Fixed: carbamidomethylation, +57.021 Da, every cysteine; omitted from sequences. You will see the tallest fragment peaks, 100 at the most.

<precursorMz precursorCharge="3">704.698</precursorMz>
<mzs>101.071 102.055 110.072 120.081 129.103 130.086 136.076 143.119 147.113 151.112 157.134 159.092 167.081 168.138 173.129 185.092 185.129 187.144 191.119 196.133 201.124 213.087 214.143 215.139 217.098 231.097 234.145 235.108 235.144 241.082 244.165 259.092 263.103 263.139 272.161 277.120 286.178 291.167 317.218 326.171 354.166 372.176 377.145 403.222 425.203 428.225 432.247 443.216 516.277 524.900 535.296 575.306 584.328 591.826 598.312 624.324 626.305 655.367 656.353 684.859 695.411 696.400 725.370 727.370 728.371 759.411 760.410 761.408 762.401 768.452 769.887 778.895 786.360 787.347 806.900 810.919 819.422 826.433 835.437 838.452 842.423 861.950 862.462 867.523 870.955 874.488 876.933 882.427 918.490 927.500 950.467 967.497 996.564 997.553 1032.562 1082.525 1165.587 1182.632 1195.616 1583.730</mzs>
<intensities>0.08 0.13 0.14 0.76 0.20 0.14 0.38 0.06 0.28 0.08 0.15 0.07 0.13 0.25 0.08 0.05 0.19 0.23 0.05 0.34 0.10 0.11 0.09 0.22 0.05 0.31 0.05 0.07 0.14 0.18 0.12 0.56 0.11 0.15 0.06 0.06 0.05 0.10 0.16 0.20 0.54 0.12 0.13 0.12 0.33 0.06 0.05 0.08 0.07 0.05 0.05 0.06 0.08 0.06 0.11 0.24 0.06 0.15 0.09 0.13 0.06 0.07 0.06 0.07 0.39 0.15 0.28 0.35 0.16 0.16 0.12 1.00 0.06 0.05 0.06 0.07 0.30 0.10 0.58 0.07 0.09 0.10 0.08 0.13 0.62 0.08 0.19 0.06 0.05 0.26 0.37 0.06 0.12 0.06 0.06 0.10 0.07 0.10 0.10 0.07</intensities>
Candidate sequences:
* EEIALTSGEWEVLARHGSK - almost certain
Mods: none
Matched intensity: 52%
Backbone bonds with an ion: 17 of 18
Source protein: Dipeptidyl peptidase 9 (DPP9, Q86TI2)
Organism: Homo sapiens
Neutral mass: 2111.072 Da
Order taken from the database: none
Explained peaks:
- y14 2+, 778.895
- y16 2+, 870.955
- y15 2+, 835.437
- b2, 259.092
- b3-H2O, 354.166
- y13 2+, 728.371
- b4-H2O, 425.203
- a2, 231.097
- y1, 147.113
- y17 2+, 927.500
- int. LT-CO, 187.144
- int. LT, 215.139
- y1-H2O, 129.103
- int. IA, 185.129
- b2-H2O, 241.082
- y7, 768.452
- y6, 655.367
- int. IA-CO, 157.134
- imm H, 110.072
- y1-NH3, 130.086
- y8, 867.523
- a1, 102.055
- y12 2+, 684.859
- b3, 372.176
- y9, 996.564
- y14-H2O 2+, 769.887
- y10, 1182.632
- y3, 291.167
- y15-H2O 2+, 826.433
- y16-H2O 2+, 861.950
- y11 2+, 656.353
- y5, 584.328
- b4, 443.216
- imm W, 159.092
- y10 2+, 591.826
- y4, 428.225
- int. ALT, 286.178
- y17-H2O 2+, 918.490
- y2, 234.145

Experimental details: This one is from Homo sapiens. Conditions of this sample: method: Q Exactive, LC-MS/MS. Protease for the digest: trypsin. Frag. method: HCD.